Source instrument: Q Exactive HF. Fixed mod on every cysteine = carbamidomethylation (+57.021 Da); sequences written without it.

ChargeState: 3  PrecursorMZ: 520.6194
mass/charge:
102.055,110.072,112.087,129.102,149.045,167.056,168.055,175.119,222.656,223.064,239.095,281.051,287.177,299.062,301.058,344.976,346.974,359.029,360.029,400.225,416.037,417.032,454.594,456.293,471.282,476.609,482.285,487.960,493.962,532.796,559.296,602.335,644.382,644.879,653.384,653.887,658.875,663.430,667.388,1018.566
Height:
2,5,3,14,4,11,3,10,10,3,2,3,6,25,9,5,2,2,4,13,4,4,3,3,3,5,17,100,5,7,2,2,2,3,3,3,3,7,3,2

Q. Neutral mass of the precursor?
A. 1558.836 Da [(m/z − 1.00728) × 3].

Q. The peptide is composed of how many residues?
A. 12 residues in total.

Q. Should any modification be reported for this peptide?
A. Yes (phosphorylation on S6).

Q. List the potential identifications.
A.
- KLRPVS[Phospho]PEEIRR | near certain

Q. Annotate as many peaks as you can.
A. 487.96 precursor-H3PO4+++, 400.23 y6++, 175.12 y1+, 222.66 y3++, 663.43 b6-H3PO4+, 532.80 y9-H3PO4++, 287.18 y4++, 112.09 imm R-NH3, 644.88 b11-H3PO4++ isotope, 667.39 y11-H3PO4++, 102.06 imm E, 1018.57 b9-H3PO4+, 644.38 b11-H3PO4++

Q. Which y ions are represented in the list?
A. y1, y3, y4 and y6.

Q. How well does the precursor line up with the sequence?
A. m/z calculated: 520.6188. Resulting error: +1.2 ppm.

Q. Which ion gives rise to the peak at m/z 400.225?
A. The signal at m/z 400.225 corresponds to y6++, namely the last 6 residues (PEEIRR), charge 2+.

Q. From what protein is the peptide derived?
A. Protein spire homolog 1 (SPIRE1, Q08AE8), residues 382 to 393.